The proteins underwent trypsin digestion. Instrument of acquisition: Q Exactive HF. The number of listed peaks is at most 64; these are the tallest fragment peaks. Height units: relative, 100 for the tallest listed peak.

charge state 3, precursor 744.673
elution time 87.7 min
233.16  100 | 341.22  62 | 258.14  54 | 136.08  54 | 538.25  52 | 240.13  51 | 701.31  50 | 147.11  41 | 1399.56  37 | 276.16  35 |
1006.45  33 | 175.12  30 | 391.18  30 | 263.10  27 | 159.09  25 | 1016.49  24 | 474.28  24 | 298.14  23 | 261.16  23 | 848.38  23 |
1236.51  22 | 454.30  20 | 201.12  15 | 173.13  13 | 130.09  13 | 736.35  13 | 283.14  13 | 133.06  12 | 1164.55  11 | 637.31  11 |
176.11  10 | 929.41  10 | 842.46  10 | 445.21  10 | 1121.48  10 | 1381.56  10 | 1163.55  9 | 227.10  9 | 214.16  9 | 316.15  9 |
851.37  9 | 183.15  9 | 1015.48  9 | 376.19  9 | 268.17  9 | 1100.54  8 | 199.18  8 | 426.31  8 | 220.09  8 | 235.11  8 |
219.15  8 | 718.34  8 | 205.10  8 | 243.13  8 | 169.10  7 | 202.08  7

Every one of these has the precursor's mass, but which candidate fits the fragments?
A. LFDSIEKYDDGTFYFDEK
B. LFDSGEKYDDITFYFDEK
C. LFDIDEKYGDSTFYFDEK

Candidate A. Matched b and y ions stand at 12 for A, 8 for B and 8 for C.

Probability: 99%
Identified fragments: a2 at 233.16 | y2-H2O at 258.14 | imm. Y at 136.08 | y4 at 538.25 | y5 at 701.31 | y1 at 147.11 | y11 at 1399.56 | y2 at 276.16 | y8 at 1006.45 | y3 at 391.18 | internal-FD at 263.10 | internal-DSI-H2O at 298.14 | b2 at 261.16 | y6 at 848.38 | y10 at 1236.51 | internal-SI at 201.12 | internal-SI-CO at 173.13 | y1-NH3 at 130.09 | b4-H2O at 445.21 | y9 at 1121.48 | y11-H2O at 1381.56 | internal-DSI at 316.15 | b3 at 376.19 | internal-FD-CO at 235.11 | internal-IE at 243.13